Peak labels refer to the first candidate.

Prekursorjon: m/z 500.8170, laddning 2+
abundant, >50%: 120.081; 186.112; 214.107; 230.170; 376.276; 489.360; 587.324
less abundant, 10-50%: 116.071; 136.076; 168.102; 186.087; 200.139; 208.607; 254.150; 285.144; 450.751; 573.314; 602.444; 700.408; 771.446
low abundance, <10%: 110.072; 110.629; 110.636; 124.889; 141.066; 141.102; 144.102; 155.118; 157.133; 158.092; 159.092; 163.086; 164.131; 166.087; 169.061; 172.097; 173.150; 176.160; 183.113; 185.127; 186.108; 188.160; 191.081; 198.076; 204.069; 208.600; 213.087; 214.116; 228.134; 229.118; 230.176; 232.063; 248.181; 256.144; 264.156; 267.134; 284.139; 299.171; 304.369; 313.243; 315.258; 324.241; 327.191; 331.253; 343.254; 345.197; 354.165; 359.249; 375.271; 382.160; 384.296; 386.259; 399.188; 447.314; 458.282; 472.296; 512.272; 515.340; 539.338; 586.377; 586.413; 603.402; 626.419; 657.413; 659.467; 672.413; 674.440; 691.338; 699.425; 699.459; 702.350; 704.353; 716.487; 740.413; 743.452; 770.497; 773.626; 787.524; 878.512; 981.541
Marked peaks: 376.28 y1; 489.36 y2; 602.44 y3; 659.47 y4; 399.19 b4; 512.27 b5; 359.25 y1-17; 230.17 intact tag
Sequences that fit: {"(ac)-DLAGLLK(tmt)": "45%", "(ac)-DIAGLLK(tmt)": "45%"}
Precursor neutral mass: 999.619 Da

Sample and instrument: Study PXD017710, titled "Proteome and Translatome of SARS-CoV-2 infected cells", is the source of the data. The sample was prepared from Homo sapiens. Recorded for this sample: run type: fraction series; material: cells; fraction: 3. Protease used: trypsin. Instrument: Q Exactive HF; fragmentation: HCD.